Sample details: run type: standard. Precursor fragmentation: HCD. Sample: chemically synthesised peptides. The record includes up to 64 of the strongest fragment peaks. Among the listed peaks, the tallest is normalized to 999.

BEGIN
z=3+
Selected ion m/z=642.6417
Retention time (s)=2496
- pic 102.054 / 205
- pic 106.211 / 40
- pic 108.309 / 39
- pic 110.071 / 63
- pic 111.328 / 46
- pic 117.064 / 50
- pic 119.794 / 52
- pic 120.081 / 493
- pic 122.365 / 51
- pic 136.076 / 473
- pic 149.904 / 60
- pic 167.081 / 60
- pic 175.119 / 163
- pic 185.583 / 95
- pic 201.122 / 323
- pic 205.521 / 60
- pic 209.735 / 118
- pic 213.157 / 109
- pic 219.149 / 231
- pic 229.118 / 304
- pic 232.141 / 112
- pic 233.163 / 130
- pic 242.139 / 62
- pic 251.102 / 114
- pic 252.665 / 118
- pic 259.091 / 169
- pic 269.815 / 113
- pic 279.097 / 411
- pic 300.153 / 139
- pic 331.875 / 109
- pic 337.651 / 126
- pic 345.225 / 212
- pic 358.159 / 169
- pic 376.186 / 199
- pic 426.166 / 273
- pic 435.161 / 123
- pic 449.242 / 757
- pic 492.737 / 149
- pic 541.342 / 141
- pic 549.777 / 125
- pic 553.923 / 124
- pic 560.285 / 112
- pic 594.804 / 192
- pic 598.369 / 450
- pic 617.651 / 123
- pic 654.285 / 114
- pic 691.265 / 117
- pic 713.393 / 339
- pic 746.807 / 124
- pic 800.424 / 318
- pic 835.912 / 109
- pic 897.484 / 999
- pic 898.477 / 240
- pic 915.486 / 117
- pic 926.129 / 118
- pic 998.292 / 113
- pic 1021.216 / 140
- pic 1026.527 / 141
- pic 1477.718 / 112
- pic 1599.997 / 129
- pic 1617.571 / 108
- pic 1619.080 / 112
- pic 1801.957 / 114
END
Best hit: YDFVEVEEPSDGTILGR, high, 90%
Mods: none; Monoisotopic mass: 1924.9054 Da; Precursor error: -1.1 ppm; Precursor neutral mass: 1924.903 Da
Fragment annotation:
102.054,imm E
120.081,imm F
136.076,imm Y
175.119,y1
201.122,int. VE-CO
229.118,int. VE
232.141,y2
251.102,a2
259.091,int. EE
279.097,b2
345.225,y3
358.159,int. EVE
376.186,int. FVE
426.166,b3
449.242,y9-H2O^2
541.342,y5-H2O
598.369,y6-H2O
654.285,b5
713.393,y7-H2O
800.424,y8-H2O
897.484,y9-H2O
898.477,y9-NH3
915.486,y9
1026.527,y10-H2O